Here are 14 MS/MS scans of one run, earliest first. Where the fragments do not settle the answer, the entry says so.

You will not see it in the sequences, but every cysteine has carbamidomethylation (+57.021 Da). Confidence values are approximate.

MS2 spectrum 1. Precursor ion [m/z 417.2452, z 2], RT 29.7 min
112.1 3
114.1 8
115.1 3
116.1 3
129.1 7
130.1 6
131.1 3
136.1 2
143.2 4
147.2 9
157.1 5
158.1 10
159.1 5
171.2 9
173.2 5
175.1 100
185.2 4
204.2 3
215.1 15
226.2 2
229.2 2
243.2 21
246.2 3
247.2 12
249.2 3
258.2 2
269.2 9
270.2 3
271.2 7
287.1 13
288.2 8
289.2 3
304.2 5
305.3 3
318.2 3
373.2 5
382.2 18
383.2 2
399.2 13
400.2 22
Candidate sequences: not identified
Precursor neutral mass: 832.476 Da

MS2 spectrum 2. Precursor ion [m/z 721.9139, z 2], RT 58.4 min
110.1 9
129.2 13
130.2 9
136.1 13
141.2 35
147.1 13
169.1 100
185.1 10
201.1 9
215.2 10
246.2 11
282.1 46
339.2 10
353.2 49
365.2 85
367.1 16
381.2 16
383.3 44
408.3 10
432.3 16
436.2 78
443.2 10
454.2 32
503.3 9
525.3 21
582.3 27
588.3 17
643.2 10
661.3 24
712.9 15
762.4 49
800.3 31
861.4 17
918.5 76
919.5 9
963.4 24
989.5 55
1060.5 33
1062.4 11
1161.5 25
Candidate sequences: unassigned
Precursor neutral mass: 1441.813 Da

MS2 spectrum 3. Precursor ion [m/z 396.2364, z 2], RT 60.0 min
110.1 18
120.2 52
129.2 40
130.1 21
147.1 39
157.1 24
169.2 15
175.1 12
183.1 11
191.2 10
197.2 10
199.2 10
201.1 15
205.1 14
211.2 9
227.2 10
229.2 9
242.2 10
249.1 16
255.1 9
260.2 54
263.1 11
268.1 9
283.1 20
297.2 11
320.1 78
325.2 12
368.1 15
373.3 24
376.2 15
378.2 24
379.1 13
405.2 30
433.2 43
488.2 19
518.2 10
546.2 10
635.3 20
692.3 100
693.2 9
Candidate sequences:
1) VGFDILK: 98%
Precursor neutral mass: 790.458 Da
Assigned peaks: 692.3 y6; 260.2 y2; 120.2 imm F; 129.2 a2; 147.1 y1; 157.1 b2; 373.3 y3; 635.3 y5; 488.2 y4; 242.2 y2-H2O; 693.2 y6 13C

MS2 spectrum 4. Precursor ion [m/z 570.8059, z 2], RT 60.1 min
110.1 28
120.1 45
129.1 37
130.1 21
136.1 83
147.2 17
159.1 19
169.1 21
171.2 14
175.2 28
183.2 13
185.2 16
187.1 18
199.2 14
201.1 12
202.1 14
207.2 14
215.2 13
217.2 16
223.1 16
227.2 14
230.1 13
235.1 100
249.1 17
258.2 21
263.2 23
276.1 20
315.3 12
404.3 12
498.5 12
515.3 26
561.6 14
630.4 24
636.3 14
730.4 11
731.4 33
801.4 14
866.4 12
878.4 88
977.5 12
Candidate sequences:
1) YVFTDVQLR: 95%
Precursor neutral mass: 1139.597 Da
Assigned peaks: 235.1 a2; 878.4 y7; 120.1 imm F; 731.4 y6; 175.2 y1; 515.3 y4; 630.4 y5; 263.2 b2; 258.2 y4^2; 977.5 y8

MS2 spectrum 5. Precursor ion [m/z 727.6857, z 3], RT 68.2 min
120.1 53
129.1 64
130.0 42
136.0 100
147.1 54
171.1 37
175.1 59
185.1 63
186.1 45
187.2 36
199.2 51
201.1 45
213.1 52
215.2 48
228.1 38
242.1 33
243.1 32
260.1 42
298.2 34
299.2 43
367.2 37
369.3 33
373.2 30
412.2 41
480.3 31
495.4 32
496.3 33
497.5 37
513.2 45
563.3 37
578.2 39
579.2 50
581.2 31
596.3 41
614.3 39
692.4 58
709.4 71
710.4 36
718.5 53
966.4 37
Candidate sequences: none found
Precursor neutral mass: 2180.035 Da

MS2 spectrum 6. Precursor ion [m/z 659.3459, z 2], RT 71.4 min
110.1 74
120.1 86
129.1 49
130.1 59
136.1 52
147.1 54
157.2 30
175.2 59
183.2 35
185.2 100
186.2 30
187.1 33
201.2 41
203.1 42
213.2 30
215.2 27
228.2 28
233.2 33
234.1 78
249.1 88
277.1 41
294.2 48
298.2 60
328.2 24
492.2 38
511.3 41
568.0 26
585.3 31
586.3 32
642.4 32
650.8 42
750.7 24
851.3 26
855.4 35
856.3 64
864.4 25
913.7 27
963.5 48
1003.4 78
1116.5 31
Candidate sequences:
1) TTLFGNVYQFK: 99%
Precursor neutral mass: 1316.677 Da
Assigned peaks: 185.2 b2-H2O; 120.1 imm F; 298.2 b3-H2O; 175.2 a2; 147.1 y1; 136.1 imm Y; 129.1 y1-H2O; 294.2 y2; 650.8 parent-H2O^2; 203.1 b2; 855.4 y7; 585.3 y4

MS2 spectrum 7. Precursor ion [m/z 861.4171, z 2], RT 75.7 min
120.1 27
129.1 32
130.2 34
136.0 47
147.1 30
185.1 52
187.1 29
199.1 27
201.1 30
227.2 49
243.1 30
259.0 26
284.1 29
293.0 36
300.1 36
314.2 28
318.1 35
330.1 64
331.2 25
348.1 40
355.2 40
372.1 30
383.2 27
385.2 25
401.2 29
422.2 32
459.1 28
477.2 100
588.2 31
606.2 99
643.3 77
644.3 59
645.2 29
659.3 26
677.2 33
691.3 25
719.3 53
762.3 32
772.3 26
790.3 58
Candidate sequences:
1) TLDM[Oxidation]EALCKAQAAQR: 75%
Precursor neutral mass: 1720.820 Da
Assigned peaks: 477.2 b4; 606.2 b5; 330.1 b3; 790.3 b7; 677.2 b6; 588.2 b5-H2O; 187.1 a2; 459.1 b4-H2O; 772.3 b7-H2O or y7; 659.3 b6-H2O

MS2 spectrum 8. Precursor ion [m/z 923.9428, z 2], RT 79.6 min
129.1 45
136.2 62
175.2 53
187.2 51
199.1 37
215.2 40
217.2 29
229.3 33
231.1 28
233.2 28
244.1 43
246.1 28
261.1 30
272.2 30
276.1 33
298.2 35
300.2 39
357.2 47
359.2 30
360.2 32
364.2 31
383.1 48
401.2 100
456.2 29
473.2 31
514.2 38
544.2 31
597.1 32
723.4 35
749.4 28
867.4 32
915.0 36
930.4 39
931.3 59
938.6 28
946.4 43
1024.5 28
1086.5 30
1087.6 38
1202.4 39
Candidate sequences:
1) ETEALVTGTDNAADAAAAR: 50%
2) VMNQVSSILDEMVSPTP: 20%
More than one sequence is compatible with the scan.
Precursor neutral mass: 1845.871 Da
Assigned peaks under the best match: 175.2 y1; 1202.4 b12; 915.0 parent-H2O^2; 360.2 b3; 473.2 y10^2; 544.2 b5; 246.1 y2; 231.1 b2

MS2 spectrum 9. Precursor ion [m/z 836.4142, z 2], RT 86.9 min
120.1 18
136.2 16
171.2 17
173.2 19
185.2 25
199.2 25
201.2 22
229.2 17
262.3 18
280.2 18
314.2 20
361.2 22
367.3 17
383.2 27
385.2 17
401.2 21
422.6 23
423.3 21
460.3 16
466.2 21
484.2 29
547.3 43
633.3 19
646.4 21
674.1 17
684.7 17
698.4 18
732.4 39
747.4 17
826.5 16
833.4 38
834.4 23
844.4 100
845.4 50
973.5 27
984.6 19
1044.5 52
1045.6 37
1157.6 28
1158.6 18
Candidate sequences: unassigned
Precursor neutral mass: 1670.814 Da

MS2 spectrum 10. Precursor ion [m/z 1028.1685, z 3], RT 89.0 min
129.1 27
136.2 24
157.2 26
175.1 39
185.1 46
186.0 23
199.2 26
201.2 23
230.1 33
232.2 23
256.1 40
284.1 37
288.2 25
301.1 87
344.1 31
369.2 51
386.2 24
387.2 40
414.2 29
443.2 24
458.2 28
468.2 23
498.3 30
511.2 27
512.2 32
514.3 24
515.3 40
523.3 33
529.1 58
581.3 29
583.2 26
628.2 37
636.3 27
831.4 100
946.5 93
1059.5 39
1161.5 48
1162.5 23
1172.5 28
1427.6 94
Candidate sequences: unassigned
Precursor neutral mass: 3081.484 Da

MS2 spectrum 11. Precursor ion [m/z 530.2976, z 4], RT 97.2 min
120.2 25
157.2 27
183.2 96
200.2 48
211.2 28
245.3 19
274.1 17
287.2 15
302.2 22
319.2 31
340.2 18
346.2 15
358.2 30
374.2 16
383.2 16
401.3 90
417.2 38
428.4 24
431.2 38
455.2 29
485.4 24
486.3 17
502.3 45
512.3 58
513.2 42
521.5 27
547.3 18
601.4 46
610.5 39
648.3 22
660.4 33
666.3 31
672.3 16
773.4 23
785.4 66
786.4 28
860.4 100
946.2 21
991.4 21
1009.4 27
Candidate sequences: no reliable match
Precursor neutral mass: 2117.161 Da

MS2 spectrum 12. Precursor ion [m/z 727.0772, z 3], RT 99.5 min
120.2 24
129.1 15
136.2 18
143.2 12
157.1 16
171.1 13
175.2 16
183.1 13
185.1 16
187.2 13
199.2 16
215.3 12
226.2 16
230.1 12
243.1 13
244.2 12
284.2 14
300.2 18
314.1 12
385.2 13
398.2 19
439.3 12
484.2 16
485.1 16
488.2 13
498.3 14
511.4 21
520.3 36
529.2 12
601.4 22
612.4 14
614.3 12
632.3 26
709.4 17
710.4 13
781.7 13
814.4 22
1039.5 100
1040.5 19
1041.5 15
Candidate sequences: no peptide assigned
Precursor neutral mass: 2178.210 Da

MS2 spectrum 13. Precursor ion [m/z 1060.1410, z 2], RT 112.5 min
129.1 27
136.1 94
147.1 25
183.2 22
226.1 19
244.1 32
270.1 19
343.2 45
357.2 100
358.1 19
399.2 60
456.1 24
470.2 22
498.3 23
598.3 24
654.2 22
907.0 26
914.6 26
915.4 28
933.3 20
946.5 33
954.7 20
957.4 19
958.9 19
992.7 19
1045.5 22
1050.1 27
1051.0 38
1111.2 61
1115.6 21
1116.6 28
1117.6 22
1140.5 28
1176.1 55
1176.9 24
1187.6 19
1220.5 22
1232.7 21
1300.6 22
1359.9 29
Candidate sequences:
1) SIGVAIGQRITGTARPLPAIK: 40%
Precursor neutral mass: 2118.267 Da
Assigned peaks: 357.2 b4; 1051.0 parent-H2O^2; 129.1 y1-H2O; 147.1 y1; 598.3 b7; 498.3 b10^2; 183.2 b2-H2O; 358.1 b4 13C

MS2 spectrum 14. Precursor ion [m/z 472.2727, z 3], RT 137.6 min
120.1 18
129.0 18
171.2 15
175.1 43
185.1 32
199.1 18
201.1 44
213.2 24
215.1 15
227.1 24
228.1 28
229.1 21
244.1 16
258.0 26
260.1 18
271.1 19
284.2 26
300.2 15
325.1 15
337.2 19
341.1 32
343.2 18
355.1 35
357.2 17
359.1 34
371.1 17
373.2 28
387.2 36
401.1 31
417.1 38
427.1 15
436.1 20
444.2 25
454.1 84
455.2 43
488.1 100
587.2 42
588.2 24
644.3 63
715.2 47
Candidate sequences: unidentified
Precursor neutral mass: 1413.796 Da

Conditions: The sample was taken from Salmonella phage SPN3US. Conditions of this sample: material: cells; medium: M9CA medium with glucose. The protease here was trypsin. Run on Orbitrap Fusion Lumos. Low-resolution MS/MS; allow 0.5 m/z on fragment masses.